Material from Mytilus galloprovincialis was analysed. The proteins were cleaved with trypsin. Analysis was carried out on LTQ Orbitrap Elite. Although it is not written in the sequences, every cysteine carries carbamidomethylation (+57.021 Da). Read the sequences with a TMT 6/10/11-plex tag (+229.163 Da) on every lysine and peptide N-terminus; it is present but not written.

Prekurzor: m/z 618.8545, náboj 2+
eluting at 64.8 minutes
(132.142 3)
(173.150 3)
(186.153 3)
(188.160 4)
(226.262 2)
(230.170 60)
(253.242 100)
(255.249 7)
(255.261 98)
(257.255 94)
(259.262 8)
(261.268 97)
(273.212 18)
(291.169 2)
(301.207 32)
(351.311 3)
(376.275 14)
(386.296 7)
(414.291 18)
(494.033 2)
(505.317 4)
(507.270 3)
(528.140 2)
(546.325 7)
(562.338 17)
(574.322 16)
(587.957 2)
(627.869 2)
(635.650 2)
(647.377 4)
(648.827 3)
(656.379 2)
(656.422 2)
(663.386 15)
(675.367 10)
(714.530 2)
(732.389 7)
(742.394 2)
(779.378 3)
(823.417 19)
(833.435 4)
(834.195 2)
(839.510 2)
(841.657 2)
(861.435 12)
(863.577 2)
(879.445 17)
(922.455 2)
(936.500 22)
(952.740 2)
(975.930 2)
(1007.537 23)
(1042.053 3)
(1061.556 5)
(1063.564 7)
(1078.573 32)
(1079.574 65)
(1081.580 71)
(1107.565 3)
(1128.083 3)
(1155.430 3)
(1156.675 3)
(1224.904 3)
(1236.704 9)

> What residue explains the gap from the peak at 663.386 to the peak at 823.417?
A gap of 160.031 fits cysteine (C) with carbamidomethylation, residue mass 160.031.

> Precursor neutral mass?
Subtract 1.00728 from the m/z and multiply the result by 2: 1235.694 Da.

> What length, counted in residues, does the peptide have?
Its length is 7 residues.

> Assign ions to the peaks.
{"230.170": "cleaved tag", "273.212": "a(1)", "301.207": "b(1)", "376.275": "y(1)", "386.296": "a(2)", "414.291": "b(2)", "505.317": "y(2)", "546.325": "a(3)", "562.338": "y(3)", "574.322": "b(3)", "647.377": "a(4)", "663.386": "y(4)", "675.367": "b(4)", "732.389": "b(5)", "823.417": "y(5)", "833.435": "a(6)", "861.435": "b(6)", "936.500": "y(6)", "1236.704": "parent"}

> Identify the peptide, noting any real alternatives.
ALCTGEK - confident, 99%

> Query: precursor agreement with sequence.
Calculated m/z 618.8548 implies an error of -0.4 ppm.

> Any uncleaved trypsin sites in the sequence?
None were missed.

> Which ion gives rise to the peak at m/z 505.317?
The peak at m/z 505.317 is y(2): the last 2 residues (EK), charge 1+.